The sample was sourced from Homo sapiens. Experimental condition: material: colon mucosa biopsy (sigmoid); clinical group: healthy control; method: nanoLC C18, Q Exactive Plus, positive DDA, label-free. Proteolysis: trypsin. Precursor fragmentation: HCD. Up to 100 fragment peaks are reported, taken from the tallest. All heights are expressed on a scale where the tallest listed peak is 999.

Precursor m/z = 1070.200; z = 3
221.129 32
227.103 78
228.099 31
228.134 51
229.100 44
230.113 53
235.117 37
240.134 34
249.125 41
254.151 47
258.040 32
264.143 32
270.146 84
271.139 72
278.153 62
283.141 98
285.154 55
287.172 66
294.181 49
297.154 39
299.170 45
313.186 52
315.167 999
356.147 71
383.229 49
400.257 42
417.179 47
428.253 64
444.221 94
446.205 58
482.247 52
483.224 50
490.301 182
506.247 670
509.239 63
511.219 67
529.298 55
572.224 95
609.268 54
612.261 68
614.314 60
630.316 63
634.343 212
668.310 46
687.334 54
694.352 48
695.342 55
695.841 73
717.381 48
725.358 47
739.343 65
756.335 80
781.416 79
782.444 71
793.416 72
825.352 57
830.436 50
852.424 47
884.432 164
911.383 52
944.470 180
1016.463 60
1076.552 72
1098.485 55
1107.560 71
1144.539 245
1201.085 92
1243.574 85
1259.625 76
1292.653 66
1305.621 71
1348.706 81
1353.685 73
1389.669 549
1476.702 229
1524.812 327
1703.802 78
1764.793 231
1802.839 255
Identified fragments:
- 278.153: y2 +MK
- 506.247: y4 +PM
- 634.343: y5 +K
- 781.416: y6 +F
- 944.470: y7 +Y
- 1389.669: y11
- 695.342: y11++
- 1476.702: y12 +S
- 1703.802: y14 +NL
- 852.424: y14++
- 1076.552: y18++
- 315.167: b3 +SNL
- 428.253: b4 +L
- 529.298: b5 +T
- 297.154: b3-H2O
- 287.172: a3
- 400.257: a4
- 221.129: int. TF-CO
- 228.134: int. NL
- 229.100: int. PM
- 230.113: int. TQ
- 249.125: int. TF
- 283.141: int. PGQ
- 446.205: int. PGQY
- 609.268: int. PGQYY
- 756.335: int. PGQYYF
- 695.841: y11++ M+1
Candidates:
1) SNLLTQDN(deam)GILTFSNLSPGQYYFKPMMK (65%)
2) SNLLTQDNGILTFSNLSPGQYYFKPMMK with an M+1 precursor (15%)
3) SNLLTQ(deam)DNGILTFSNLSPGQYYFKPMMK (5%)
Measured neutral mass: 3207.578 Da